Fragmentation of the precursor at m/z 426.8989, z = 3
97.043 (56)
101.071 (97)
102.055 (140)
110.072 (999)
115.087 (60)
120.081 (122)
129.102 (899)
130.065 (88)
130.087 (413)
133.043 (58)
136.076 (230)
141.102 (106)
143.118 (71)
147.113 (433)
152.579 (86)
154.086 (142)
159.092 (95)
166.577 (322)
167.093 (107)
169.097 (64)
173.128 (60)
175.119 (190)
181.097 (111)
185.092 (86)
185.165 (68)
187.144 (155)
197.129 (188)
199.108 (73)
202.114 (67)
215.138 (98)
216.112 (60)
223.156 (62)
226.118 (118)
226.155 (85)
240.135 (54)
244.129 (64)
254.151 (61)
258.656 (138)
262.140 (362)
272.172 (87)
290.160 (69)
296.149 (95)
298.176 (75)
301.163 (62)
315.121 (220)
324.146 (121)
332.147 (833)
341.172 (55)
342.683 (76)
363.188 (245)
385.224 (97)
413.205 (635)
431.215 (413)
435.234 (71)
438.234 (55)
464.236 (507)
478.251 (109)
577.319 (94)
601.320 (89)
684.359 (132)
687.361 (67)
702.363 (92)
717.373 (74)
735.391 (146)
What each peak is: y1 +K 147.113, y2 +D 262.140, y3 +T 363.188, y4 +T 464.236, y5 +I 577.319, y7 +GT 735.391, b2 +HH(cam) 332.147, b2 2+ 166.577, b3 +V 431.215, b3 2+ 216.112, b5 +LG 601.320, b5 2+ 301.163, b6 +T 702.363, y1-H2O 129.102, y1-NH3 130.087, y2-H2O 244.129, y7-H2O 717.373, b3-H2O 413.205, b6-H2O 684.359, b6-H2O 2+ 342.683, internal TI-CO 187.144, internal TI-H2O 197.129, internal TI 215.138, imm(H) 110.072
First choice: HH(cam)VLGTITTDK, 0.40; H(cam)HVLGTITTDK, 0.25; (cam)-HHVLGTITTDK, 0.10; other, 0.25

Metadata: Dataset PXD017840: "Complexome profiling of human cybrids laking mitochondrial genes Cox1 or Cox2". The sample material stems from Homo sapiens. Sample details: run type: fraction series; strain: 143B osteosarcoma-derived cybrid; genotype: lacking mitochondrial MT-CO1 (Cox1); extract: blue-native gel slice, in-gel tryptic digest; fraction: 30. enzyme=trypsin. Fragmentation was carried out by HCD, with Q Exactive as the instrument.